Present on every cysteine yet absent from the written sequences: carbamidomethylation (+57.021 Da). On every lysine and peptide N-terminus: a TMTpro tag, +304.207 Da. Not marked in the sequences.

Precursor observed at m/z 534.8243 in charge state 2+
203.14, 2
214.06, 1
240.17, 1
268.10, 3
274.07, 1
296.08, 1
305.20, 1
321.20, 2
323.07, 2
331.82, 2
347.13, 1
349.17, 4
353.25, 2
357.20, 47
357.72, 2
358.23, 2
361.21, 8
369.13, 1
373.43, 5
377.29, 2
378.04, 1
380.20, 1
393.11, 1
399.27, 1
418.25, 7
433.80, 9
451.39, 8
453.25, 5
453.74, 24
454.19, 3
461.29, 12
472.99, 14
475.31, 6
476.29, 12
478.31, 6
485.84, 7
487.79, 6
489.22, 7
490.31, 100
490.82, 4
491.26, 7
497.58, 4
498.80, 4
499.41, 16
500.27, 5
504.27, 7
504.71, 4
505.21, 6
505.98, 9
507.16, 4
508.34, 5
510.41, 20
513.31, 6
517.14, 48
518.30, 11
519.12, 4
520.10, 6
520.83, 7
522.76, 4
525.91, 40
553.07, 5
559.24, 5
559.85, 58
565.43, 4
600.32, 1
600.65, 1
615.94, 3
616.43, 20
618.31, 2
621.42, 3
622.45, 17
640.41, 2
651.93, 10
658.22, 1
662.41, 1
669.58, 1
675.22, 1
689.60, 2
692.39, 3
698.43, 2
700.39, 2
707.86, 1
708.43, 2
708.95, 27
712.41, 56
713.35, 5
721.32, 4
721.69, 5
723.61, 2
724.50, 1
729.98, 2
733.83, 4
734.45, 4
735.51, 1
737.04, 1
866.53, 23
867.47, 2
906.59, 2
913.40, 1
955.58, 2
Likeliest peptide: IFFPGLA (high, 90%)
Modified residues: only the fixed ones | Elemental formula: C48[13C]7H82N8[15N]2O11 | Calculated mass: 1067.6340 Da | Backbone bonds with an ion: 4 of 6 | Species: Streptomyces formicae | Residues the ladder does not order: P4-G5, L6-A7
Fragment annotation: y4 = 357.20; b1 = 418.25; y5 = 504.27; p-H2O²⁺ = 525.91; b2 = 565.43; b3 = 712.41; b3 13C = 713.35; b5 = 866.53; b5 13C = 867.47

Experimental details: Sample organism: Streptomyces formicae. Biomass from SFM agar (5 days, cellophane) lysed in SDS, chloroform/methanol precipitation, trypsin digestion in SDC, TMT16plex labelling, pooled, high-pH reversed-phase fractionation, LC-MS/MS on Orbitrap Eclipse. Conditions of this sample: material: whole-cell biomass; medium: SFM agar; time: 5 days growth. The protease used was trypsin. Tandem mass spectra were obtained on Orbitrap Eclipse by means of CID fragmentation. Fragment masses are of low resolution, good to about 0.5 m/z.